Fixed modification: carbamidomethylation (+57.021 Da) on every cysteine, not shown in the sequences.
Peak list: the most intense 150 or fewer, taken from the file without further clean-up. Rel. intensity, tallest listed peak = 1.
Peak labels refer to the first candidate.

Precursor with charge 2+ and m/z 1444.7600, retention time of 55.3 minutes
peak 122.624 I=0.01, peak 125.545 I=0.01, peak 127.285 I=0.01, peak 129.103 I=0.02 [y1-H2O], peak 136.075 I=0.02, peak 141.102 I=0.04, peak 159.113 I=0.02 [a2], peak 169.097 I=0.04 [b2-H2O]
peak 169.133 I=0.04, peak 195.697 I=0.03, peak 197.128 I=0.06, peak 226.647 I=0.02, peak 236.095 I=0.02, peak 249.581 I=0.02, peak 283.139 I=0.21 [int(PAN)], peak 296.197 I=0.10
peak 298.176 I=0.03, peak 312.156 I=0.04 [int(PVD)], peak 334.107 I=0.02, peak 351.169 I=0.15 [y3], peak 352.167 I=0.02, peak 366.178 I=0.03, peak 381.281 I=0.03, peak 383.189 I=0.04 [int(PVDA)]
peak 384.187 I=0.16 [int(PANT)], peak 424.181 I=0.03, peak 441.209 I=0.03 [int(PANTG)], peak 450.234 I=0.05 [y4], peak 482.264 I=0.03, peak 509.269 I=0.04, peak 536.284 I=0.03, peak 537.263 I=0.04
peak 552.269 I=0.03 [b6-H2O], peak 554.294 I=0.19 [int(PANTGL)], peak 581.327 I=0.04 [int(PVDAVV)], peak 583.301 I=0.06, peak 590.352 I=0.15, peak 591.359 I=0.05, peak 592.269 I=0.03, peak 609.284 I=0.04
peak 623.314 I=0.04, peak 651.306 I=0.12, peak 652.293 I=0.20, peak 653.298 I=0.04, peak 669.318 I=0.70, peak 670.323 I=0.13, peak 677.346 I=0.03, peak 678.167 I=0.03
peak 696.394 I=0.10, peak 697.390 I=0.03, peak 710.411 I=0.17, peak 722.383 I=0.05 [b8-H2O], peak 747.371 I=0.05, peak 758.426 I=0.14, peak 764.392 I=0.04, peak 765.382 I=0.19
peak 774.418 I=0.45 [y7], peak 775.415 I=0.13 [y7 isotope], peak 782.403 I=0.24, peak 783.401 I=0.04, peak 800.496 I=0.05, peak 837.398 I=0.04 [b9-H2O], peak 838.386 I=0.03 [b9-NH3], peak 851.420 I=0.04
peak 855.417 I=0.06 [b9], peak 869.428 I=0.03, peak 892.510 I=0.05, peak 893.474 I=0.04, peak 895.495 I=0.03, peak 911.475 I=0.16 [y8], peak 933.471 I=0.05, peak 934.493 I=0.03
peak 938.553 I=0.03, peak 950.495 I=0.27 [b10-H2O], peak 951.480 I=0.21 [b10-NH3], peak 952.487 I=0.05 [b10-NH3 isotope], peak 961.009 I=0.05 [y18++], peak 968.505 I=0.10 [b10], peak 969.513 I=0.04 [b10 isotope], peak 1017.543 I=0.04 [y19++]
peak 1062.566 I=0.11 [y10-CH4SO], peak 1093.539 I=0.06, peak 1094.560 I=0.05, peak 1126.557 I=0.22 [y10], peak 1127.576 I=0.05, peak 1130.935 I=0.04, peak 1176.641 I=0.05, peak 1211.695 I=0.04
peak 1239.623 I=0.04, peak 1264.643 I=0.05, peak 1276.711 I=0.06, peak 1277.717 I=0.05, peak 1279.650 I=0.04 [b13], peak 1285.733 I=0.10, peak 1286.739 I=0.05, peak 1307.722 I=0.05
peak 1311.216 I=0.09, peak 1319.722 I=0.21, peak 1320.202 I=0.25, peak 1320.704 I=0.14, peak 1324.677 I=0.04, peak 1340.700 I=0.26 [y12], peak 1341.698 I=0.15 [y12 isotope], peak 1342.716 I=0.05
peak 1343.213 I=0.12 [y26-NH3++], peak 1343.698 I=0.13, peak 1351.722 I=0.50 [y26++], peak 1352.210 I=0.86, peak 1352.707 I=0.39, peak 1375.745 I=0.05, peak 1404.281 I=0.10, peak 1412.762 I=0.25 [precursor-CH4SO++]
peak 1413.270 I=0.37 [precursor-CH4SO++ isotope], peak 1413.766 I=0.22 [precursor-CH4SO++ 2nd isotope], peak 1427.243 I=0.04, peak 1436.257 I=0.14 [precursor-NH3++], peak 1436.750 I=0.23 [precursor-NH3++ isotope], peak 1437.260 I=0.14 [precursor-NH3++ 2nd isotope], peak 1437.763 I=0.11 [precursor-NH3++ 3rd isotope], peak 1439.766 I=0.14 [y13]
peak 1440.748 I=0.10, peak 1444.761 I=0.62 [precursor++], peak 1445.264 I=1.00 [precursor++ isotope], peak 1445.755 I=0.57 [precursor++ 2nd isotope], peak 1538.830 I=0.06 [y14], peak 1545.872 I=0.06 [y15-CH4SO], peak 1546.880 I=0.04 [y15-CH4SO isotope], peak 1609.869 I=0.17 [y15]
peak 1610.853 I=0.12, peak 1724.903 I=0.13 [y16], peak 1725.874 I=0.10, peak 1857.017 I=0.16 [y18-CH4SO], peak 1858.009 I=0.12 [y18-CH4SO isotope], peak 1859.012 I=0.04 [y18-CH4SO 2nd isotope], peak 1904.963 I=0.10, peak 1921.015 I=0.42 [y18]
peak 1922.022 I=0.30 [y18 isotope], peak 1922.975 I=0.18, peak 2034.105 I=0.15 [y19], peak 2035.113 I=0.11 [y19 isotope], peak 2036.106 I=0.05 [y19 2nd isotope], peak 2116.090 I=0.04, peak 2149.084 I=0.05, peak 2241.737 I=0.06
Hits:
* SVPANTGLDLPVDAVVTLSQHPNIVGM[Oxidation]K	90%
Elemental formula: C126H210N34O41S | Theoretical neutral mass: 2887.5113 Da | Precursor mass error: -2.0 ppm | Share of listed intensity explained: 56% | Protein: 4-hydroxy-2-oxoglutarate aldolase, mitochondrial (HOGA1, Q86XE5) | Position in protein: 169-196 | Species: Homo sapiens | Order taken from the database: S1-V2, P3-D9, P11-V12, T17-L18, S19-Q20, P22-I24, G26-K28

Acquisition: The sample was prepared from Homo sapiens. Spectra were acquired by HCD fragmentation.